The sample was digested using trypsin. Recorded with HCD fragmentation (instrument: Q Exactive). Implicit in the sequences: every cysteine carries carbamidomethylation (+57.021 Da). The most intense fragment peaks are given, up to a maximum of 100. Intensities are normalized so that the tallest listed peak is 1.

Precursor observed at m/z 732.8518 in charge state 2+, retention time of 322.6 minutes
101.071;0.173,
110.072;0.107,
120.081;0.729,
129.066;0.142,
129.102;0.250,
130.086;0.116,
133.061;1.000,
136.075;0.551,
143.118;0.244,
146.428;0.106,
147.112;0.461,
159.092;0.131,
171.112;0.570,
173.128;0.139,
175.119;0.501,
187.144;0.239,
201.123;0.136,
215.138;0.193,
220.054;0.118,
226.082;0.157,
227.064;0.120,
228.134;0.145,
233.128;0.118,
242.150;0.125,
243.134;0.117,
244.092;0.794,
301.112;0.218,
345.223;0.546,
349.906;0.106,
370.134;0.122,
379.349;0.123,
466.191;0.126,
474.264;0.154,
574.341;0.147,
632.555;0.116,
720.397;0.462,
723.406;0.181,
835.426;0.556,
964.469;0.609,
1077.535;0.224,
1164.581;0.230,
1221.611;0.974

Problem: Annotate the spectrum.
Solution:
m/z 175.119: y1 +R
m/z 345.223: y3 +GL
m/z 474.264: y4 +E
m/z 720.397: y6 +FV
m/z 835.426: y7 +D
m/z 964.469: y8 +E
m/z 1164.581: y10 +SL
m/z 1221.611: y11 +G
m/z 244.092: b2 +DQ
m/z 301.112: b3 +G
m/z 226.082: b2-18
m/z 227.064: b2-17
m/z 370.134: b4-18
m/z 143.118: internal-GL-28
m/z 171.112: internal-GL
m/z 173.128: internal-SL-28
m/z 201.123: internal-SL
m/z 215.138: internal-LE-28
m/z 243.134: internal-LE
m/z 101.071: imm. Q
m/z 120.081: imm. F

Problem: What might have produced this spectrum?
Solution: DQGSLEDFVEGLR
Reliability: almost certain

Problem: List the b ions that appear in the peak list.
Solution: b2 and b3.

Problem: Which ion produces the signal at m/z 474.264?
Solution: m/z 474.264 is identified as y4, representing the last 4 residues (EGLR), charge 1+.

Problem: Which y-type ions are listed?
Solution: y1, y3, y4, y6, y7, y8, y10 and y11.